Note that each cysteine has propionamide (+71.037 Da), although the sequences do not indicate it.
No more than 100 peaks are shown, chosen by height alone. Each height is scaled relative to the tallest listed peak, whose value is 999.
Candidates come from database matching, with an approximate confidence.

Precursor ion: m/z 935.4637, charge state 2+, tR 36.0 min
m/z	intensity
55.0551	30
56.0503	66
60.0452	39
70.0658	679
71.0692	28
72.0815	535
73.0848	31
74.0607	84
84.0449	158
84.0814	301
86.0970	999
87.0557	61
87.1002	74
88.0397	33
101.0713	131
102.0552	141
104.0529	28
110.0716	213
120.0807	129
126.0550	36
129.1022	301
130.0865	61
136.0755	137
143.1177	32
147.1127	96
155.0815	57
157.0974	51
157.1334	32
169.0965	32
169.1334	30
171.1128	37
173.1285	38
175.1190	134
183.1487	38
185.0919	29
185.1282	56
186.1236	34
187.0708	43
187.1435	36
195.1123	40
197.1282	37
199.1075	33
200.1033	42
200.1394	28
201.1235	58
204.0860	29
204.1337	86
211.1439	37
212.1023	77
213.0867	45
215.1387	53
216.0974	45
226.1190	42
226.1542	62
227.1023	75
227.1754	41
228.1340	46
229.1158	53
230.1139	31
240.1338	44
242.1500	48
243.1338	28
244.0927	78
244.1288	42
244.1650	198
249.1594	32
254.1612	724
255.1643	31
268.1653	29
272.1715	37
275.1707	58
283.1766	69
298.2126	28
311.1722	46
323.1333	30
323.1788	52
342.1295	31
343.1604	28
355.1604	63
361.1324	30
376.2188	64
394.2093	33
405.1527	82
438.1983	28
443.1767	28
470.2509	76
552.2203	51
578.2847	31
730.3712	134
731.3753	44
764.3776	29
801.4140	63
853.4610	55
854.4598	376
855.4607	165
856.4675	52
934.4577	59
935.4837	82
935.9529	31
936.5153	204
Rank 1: VGEGPGVCWLAPEQTAGK
Probability: 0.90
PTMs: only the fixed ones | Elemental formula: C82H128N22O26S | Matched intensity: 48% | Bonds covered: 8 of 17 | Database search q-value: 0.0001 | From protein: Aminopeptidase B (RNPEP, Q9H4A4) | Organism: Homo sapiens | Stretches of unproven order: V1-G2, E3-G4, P5-L10, P12-Q14
Assignments:
147.11	y1
204.13	y2
275.17	y3
376.22	y4
730.37	y7
801.41	y8
764.38	y14^2+
157.10	b2
343.16	b4
130.09	y1-NH3
186.12	y2-H2O
129.10	a2
212.10	GPG internal
230.11	TAG internal
244.09	GEG internal
311.17	GPGV internal
355.16	PEQ internal
70.07	imm P
72.08	imm V
74.06	imm T
84.04	imm E-H2O
84.08	imm K-NH3
86.10	imm L/I
101.07	imm Q
102.06	imm E
71.07	imm P isotope
73.08	imm V isotope
87.10	imm L/I isotope
731.38	y7 isotope

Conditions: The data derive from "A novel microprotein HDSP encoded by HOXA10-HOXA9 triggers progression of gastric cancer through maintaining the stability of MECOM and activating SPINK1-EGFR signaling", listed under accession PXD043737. The sample was sourced from Homo sapiens. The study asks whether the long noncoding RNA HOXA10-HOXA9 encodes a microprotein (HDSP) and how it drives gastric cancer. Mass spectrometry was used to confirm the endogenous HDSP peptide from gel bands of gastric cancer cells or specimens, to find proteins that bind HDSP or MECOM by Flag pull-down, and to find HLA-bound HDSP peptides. The proteins were cleaved with trypsin. Spectra from Q Exactive HF, fragmentation method HCD.